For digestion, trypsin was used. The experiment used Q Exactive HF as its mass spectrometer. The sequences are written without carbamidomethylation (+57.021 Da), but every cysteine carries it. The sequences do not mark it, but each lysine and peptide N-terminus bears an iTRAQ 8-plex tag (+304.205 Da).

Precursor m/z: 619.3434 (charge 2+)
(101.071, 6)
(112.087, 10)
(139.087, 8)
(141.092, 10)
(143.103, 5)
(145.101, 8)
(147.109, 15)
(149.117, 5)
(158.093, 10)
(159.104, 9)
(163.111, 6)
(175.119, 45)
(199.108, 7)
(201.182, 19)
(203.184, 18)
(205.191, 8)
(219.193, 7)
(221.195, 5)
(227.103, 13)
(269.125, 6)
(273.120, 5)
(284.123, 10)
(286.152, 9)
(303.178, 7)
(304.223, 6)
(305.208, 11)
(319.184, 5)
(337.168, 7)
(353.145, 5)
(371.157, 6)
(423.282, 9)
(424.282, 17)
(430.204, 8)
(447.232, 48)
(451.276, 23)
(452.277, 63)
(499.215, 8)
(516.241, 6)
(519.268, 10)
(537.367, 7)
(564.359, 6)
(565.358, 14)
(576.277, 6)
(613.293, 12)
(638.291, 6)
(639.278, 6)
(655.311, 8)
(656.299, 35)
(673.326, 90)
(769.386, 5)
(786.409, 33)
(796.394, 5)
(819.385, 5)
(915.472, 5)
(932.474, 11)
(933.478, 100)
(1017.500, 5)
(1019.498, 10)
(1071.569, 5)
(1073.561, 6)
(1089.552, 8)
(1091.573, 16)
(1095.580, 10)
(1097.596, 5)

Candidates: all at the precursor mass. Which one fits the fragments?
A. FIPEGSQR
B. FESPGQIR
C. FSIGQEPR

Candidate A: FIPEGSQR.

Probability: 0.99
Interpreted peaks: 175.119 y1, 303.178 y2, 447.232 y4, 576.277 y5, 673.326 y6, 337.168 y6 2+, 786.409 y7, 452.277 b1, 565.358 b2, 158.093 y1-NH3, 286.152 y2-NH3, 430.204 y4-NH3, 655.311 y6-H2O, 656.299 y6-NH3, 769.386 y7-NH3, 424.282 a1, 537.367 a2, 199.108 internal-PE-CO, 227.103 internal-PE, 273.120 internal-GSQ, 284.123 internal-PEG, 371.157 internal-PEGS, 499.215 internal-PEGSQ, 101.071 immonium Q, 112.087 immonium R-NH3